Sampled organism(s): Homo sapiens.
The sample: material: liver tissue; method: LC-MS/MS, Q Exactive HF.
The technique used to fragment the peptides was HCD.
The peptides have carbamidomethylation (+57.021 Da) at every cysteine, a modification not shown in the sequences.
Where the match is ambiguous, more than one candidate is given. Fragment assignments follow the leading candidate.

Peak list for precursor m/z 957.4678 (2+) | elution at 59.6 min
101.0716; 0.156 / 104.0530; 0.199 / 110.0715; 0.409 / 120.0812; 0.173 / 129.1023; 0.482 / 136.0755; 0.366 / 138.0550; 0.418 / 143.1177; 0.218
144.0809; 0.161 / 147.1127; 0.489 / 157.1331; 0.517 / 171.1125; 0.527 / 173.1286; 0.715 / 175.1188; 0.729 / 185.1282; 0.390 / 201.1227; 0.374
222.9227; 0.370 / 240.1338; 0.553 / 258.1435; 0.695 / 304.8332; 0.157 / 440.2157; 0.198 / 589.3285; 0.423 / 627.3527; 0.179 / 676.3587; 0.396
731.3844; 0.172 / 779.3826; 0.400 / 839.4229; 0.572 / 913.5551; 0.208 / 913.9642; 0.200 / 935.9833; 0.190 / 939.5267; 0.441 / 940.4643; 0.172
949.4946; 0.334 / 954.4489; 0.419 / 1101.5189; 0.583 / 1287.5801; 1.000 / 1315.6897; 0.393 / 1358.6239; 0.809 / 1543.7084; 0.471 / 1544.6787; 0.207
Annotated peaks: 147.1127: y1 +K, 589.3285: y6, 676.3587: y7 +S, 839.4229: y8 +Y, 954.4489: y9 +D, 1101.5189: y10 +F, 1287.5801: y12 +GE, 1358.6239: y13 +A, 1543.7084: y15 +GQ, 171.1125: b2 +GL, 258.1435: b3 +S, 129.1023: y1-H2O, 240.1338: b3-H2O, 143.1177: a2, 173.1286: LS-CO internal, 201.1227: LS internal, 101.0716: imm Q, 120.0812: imm F, 136.0755: imm Y
Sequence: GLSIGQAGEFDYSGSQAVK, 99%
Bonds covered: 11 of 18
Observed mass: 1912.921 Da
Residues whose order the peaks leave open: G1-L2, G5-Q6, G8-E9, G14-V18